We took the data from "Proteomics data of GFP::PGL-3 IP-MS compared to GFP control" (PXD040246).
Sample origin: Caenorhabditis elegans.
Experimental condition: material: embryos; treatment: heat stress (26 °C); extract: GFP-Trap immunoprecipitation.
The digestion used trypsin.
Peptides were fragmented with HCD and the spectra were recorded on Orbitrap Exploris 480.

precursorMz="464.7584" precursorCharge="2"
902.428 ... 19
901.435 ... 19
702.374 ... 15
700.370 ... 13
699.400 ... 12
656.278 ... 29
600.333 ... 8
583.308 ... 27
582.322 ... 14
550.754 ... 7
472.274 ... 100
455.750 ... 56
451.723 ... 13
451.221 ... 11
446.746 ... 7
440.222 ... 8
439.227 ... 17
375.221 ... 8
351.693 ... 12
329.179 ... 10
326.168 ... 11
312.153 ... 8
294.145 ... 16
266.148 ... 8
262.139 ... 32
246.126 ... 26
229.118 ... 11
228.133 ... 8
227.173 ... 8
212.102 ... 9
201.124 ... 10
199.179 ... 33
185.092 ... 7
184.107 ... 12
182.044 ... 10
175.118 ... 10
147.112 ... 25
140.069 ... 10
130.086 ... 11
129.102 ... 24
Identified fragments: 129.10 [y1-H2O] | 130.09 [y1-NH3] | 147.11 [y1] | 201.12 [TV internal] | 212.10 [b2-H2O] | 228.13 [VQ internal] | 229.12 [LD internal] | 262.14 [y2] | 312.15 [b3-NH3] | 326.17 [PLD internal] | 329.18 [b3] | 375.22 [y3] | 439.23 [b4-H2O] | 455.75 [precursor-H2O++] | 472.27 [y4] | 582.32 [y5-H2O] | 583.31 [y5-NH3] | 600.33 [y5] | 699.40 [y6]
Call: QTVQPLDK - very high
PTMs: none
Formula: C40H69N11O14
Calculated mass: 927.5025 Da
Mass error: -0.3 ppm
Share of listed intensity explained: 58%
Cleavages seen: 6 of 7
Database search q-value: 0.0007
Protein's organism: Caenorhabditis elegans
Precursor neutral mass: 927.502 Da
Residues whose order the peaks leave open: Q1-T2